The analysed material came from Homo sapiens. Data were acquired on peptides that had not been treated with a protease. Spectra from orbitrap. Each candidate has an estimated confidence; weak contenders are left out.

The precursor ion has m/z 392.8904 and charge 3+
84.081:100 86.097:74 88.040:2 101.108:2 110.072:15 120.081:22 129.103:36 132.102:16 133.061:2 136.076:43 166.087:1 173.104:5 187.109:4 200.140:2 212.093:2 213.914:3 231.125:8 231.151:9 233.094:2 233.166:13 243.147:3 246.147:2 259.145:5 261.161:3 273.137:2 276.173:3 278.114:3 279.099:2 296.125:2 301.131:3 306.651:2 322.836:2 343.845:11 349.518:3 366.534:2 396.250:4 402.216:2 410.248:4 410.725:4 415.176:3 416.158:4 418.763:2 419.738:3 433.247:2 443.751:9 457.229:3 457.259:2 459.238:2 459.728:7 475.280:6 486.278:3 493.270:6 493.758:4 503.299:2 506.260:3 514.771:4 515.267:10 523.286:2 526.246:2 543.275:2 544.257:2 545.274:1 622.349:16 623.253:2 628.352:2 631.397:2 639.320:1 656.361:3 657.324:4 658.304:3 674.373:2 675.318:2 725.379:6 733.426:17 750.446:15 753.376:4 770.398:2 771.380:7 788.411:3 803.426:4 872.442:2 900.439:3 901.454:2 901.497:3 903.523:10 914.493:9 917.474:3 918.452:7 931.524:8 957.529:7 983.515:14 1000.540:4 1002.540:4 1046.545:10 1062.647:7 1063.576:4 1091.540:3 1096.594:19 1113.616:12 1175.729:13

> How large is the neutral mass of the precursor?
The neutral mass is 1175.649 Da, from (m/z − 1.00728) × 3.

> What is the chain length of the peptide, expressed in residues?
Residue count: 9.

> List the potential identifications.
{"KFLNKHYNL": "firm"}

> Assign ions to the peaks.
84.081: immonium K-17, 86.097: immonium L/I, 101.108: a1, 110.072: immonium H, 120.081: immonium F, 132.102: y1, 136.076: immonium Y, 243.147: b4-18^2+, 246.147: y2, 259.145: b2-17, 276.173: b2, 415.176: int. HYN, 457.259: b7-18^2+, 486.278: b4-17, 503.299: b4, 514.771: b8-17^2+, 523.286: b8^2+, 543.275: int. NKHY, 631.397: b5, 674.373: y5, 750.446: b6-18, 771.380: y6-17, 788.411: y6, 901.497: y7, 903.523: a7, 914.493: b7-17, 931.524: b7

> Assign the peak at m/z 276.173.
The peak at m/z 276.173 comes from b2, that is, the first 2 residues (KF), charge 1+.

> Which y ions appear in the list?
y1, y2, y5, y6 and y7.

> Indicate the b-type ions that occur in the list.
b2, b4, b5, b7 and b8.